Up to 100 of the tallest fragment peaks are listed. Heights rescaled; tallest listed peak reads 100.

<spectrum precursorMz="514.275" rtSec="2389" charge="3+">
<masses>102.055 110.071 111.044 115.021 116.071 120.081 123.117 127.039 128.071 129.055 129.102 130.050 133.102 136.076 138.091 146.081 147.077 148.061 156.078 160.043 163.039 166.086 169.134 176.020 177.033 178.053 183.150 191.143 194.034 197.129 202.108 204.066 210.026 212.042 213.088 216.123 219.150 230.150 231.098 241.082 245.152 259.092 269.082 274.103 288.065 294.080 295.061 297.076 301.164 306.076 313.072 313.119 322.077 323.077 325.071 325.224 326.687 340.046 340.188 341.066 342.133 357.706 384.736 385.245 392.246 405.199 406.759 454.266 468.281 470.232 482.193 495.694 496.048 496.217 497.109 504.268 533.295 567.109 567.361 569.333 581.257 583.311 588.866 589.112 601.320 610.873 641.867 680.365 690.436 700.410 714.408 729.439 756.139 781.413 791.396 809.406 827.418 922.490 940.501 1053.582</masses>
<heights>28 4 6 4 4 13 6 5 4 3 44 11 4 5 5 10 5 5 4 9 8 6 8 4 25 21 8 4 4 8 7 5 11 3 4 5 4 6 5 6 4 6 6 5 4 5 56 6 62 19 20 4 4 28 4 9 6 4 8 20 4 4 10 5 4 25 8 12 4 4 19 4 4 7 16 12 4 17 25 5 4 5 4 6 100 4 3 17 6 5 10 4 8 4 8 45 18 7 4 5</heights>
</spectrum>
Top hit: EETKPIELPVKEE - secure
Matched intensity: 39%
Cleavages seen: 7 of 12
From protein: SAP domain-containing ribonucleoprotein (SARNP, P82979)
Taxon: Homo sapiens
Labelled peaks: 102.055 (a_1); 130.050 (y_1-18); 148.061 (y_1); 231.098 (a_2); 241.082 (b_2-18); 259.092 (b_2); 301.164 (y_5(2+)); 325.224 (int. PVK); 340.188 (int. PIE); 342.133 (b_3-18); 357.706 (y_6(2+)); 405.199 (y_3); 454.266 (int. PVKE); 468.281 (int. KPIE); 504.268 (y_4); 583.311 (y_5-18); 601.320 (y_5); 641.867 (y_11(2+)); 680.365 (b_6-18); 714.408 (y_6); 809.406 (b_7-18); 827.418 (b_7); 922.490 (b_8-18); 940.501 (b_8); 1053.582 (y_9)

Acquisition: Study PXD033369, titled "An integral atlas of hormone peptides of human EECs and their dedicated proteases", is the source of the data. The biological material was derived from Homo sapiens. Recorded for this sample: genotype: CPE knockout. Was there a digestion step? No, the peptides were measured without protease treatment. These spectra were measured on Orbitrap Exploris 480.